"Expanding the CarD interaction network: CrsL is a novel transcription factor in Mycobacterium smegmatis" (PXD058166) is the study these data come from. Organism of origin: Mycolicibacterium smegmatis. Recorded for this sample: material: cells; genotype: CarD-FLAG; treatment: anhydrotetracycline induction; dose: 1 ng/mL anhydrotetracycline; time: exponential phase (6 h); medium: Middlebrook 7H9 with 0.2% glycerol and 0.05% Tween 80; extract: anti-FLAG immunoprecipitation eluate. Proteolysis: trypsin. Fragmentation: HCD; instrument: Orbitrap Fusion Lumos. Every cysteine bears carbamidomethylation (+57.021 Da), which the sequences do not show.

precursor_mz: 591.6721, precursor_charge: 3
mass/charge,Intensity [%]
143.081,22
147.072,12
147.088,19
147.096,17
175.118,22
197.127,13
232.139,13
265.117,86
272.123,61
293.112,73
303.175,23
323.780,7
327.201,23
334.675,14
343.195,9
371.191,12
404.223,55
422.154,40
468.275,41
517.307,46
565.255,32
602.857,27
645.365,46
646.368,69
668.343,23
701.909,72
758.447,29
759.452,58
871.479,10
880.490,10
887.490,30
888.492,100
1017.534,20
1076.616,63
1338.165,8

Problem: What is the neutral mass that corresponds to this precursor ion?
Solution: 1771.994 Da, from (m/z − 1.00728) × 3.

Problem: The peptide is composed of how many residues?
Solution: The peptide is 17 residues long.

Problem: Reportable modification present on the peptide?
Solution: No.

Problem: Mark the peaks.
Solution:
| m/z | ion |
|---|---|
| 175.118 | y1 +R |
| 232.139 | y2 +G |
| 668.343 | y6 |
| 334.675 | y6²⁺ |
| 880.490 | y8 +IV |
| 1076.616 | y10 +PV |
| 602.857 | y11²⁺ +K |
| 701.909 | y13²⁺ +PT |
| 143.081 | b2 +AA |
| 272.123 | b3 +E |
| 371.191 | b4 +V |
| 343.195 | a4 |
| 327.201 | int(PTK) |

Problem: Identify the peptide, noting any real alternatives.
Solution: AAEVPTKPVIVHIEGGR (confidence 99%)

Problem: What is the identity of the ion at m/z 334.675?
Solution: The ion at m/z 334.675 is y6²⁺, corresponding to the last 6 residues (HIEGGR), charge 2+.

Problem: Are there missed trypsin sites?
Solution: Zero.

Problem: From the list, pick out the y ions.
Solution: y1, y2, y6, y8, y10, y11 and y13.

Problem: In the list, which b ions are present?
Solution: b2, b3 and b4.